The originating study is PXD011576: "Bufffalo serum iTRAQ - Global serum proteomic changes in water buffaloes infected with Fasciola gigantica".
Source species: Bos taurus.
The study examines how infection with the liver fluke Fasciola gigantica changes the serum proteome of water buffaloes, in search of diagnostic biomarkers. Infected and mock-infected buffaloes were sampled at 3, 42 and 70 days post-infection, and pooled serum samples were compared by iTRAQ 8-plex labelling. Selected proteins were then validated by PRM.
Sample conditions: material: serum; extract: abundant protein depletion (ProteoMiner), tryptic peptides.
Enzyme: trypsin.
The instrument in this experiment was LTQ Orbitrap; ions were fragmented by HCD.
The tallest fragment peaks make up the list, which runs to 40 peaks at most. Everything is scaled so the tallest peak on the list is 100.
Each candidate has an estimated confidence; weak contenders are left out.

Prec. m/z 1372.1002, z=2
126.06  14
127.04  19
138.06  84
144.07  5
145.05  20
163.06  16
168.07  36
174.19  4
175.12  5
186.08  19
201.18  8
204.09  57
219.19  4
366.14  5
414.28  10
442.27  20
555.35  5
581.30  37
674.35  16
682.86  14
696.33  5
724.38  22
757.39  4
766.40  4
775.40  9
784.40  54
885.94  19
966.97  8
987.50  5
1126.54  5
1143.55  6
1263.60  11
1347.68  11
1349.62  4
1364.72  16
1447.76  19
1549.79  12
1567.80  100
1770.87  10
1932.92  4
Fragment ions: 1567.80: Y1, 138.06: HexNAc fragment oxonium, 204.09: HexNAc oxonium, 784.40: Y1++, 581.30: y5, 168.07: HexNAc-2H2O oxonium, 442.27: b1, 885.94: Y2++, 186.08: HexNAc-H2O oxonium, 1364.72: Y0, 682.86: Y0++, 414.28: a1, 1770.87: Y2, 966.97: Y3++, 175.12: y1, 555.35: b2, 696.33: y6, 144.07: HexNAc fragment oxonium, 366.14: HexHexNAc oxonium, 1932.92: Y3
Peptide candidates:
* (+304.21)-HLN(+1378.48)DTFSAR	90%
Formula: C104[13C]7H179N20[15N]O58; Monoisotopic mass: 2742.1908 Da; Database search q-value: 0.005; Precursor neutral mass: 2742.186 Da; Residues the ladder does not order: T5-A8